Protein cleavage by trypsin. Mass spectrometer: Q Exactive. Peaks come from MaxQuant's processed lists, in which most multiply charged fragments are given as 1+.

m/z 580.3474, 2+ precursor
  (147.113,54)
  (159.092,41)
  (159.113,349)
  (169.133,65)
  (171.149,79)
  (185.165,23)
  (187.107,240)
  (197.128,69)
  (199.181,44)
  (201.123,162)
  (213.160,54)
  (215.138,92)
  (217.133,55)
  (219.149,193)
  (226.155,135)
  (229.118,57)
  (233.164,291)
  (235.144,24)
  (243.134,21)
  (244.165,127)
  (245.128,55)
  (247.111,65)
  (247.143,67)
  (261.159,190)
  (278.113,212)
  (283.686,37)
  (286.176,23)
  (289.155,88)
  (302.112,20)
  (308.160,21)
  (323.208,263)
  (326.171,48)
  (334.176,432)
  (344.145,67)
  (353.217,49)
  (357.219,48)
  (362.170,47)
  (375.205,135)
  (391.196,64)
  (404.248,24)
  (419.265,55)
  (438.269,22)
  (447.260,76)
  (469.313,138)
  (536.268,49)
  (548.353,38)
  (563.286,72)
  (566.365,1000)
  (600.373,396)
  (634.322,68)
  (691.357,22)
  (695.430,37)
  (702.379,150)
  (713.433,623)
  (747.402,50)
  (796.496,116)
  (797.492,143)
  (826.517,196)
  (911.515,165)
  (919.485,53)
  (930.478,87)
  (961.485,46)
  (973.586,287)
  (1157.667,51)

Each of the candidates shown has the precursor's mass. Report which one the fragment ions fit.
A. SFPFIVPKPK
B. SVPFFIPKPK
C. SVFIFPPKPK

Candidate C.

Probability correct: 90%
Other contenders: SVFLFPPKPK, 10%
Identified fragments, assuming the first: 147.113 (y(1)+); 159.113 (a(2)+); 187.107 (b(2)+); 217.133 (internal FP-CO); 219.149 (internal VF-CO); 226.155 (y(2)-H2O+); 233.164 (internal FI-CO); 244.165 (y(2)+); 245.128 (internal FP); 247.143 (internal VF); 261.159 (internal FI); 283.686 (y(5)++); 323.208 (internal PPK); 334.176 (b(3)+); 357.219 (y(6)++); 419.265 (a(4)+); 447.260 (b(4)+); 469.313 (y(4)+); 566.365 (y(5)+); 713.433 (y(6)+); 826.517 (y(7)+); 973.586 (y(8)+)